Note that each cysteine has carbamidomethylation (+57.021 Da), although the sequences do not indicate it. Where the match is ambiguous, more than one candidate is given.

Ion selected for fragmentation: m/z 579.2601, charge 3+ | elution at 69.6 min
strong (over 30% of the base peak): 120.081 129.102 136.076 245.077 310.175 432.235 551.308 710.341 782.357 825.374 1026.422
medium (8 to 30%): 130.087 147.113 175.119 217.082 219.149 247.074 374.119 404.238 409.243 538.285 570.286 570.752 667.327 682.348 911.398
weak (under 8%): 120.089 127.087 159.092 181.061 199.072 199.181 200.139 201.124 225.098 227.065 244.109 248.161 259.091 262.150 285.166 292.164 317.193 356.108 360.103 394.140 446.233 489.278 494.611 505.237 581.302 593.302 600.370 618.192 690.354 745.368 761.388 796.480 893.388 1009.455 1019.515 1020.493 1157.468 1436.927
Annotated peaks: 120.08 imm F, 432.24 b4, 1026.42 y8, 782.36 y6, 310.18 y2, 136.08 imm Y, 825.37 b7, 245.08 int(DE), 129.10 y1-H2O, 710.34 b6, 147.11 y1, 217.08 int(DE-CO), 409.24 y3, 404.24 a4, 667.33 y5, 130.09 y1-NH3, 682.35 a6, 911.40 y7, 538.29 y4, 374.12 int(EDE), 247.07 int(MD), 285.17 b3, 259.09 int(EE), 360.10 int(DED), 893.39 y7-H2O, 1157.47 y9, 356.11 int(EDE-H2O), 227.07 int(DE-H2O), 394.14 int(FMD), 292.16 y2-H2O
Ranked matches:
1. RGAFFMDEDEEVYK: 0.99
Mods: none | Formula: C77H110N18O26S | Calculated monoisotopic mass: 1734.7559 Da | Error: +1.5 ppm | Backbone bonds with an ion: 11 of 13 | Taxon: Homo sapiens | Measured neutral mass: 1734.758 Da | Order taken from the database: R1-A3

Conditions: The sample analysed here came from Homo sapiens. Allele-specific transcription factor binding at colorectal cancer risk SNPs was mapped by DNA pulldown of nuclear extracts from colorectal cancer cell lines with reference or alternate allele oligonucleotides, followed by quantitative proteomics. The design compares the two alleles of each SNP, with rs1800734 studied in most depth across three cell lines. Experimental condition: strain: LoVo. Ion dissociation was performed by HCD.